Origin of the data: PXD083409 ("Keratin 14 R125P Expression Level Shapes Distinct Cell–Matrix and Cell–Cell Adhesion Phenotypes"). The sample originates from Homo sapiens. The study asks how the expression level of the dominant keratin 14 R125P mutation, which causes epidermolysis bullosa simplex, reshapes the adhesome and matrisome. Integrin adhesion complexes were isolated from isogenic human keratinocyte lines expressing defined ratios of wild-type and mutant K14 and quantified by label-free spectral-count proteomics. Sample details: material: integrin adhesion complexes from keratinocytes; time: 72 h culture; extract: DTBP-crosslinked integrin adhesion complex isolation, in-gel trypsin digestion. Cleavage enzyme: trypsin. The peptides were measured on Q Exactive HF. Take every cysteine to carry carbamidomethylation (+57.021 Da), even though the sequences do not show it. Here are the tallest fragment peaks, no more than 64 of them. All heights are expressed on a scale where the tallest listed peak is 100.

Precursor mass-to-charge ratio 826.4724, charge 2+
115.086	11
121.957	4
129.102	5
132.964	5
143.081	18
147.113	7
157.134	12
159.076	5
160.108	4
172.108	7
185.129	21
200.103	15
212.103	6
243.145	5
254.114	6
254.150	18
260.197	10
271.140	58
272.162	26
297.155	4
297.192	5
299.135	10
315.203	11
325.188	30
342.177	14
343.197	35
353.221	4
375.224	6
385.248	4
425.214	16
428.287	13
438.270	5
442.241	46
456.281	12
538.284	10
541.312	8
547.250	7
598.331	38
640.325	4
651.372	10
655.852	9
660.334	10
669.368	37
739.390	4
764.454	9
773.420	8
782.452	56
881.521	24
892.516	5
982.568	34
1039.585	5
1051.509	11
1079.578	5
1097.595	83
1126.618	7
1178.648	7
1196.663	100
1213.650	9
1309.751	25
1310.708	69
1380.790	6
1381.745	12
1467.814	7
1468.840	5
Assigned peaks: 1196.66 = y12; 1097.60 = y11; 782.45 = y8; 442.24 = y4; 598.33 = y6; 669.37 = y7; 343.20 = b4; 982.57 = y10; 325.19 = b4-H2O; 272.16 = b3; 1309.75 = y13; 881.52 = y9; 185.13 = b2; 254.15 = b3-H2O; 425.21 = y4-NH3; 428.29 = a5; 456.28 = b5; 157.13 = a2; 315.20 = a4; 541.31 = y5; 1178.65 = y12-H2O; 1467.81 = y15; 1079.58 = y11-H2O; 438.27 = b5-H2O; 159.08 = int. AS; 385.25 = int. TVLA
Top candidate: LASAIVDTVLAGVP(ox)GPR
Assignment confidence: medium
Other candidates: LASAIVDTVLAGVPGP(ox)R [very low]
The doubt is over which residue is modified.
Observed mass: 1650.930 Da